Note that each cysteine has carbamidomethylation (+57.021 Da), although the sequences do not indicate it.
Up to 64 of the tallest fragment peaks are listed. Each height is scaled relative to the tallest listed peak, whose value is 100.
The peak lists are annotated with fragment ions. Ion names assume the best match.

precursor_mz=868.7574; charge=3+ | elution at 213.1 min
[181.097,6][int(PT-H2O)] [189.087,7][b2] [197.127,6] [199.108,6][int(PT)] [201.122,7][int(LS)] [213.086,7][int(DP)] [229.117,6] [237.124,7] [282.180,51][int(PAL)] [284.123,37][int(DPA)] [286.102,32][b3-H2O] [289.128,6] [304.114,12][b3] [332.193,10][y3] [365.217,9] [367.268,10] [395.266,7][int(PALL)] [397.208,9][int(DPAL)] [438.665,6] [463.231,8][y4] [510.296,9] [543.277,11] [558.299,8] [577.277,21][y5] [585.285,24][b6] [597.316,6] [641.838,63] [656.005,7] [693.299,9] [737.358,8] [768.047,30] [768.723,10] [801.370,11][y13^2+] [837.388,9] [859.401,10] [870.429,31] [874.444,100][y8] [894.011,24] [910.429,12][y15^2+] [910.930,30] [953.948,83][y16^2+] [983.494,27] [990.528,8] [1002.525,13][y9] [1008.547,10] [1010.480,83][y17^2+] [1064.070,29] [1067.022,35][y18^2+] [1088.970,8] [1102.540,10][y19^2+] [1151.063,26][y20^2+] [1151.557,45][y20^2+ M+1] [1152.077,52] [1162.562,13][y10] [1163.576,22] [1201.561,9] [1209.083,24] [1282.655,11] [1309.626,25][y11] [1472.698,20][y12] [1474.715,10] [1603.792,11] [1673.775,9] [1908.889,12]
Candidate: TSDPALLSFAEYFCKPTVNMGQK (confidence 0.99)
Calculated monoisotopic mass: 2603.2400 Da

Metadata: This one is from Homo sapiens. Conditions of this sample: strain: K562; treatment: none (nuclear proteome); extract: nuclear extract, FASP digest; method: label-free, UPS2 spike-in. Fragmentation | HCD.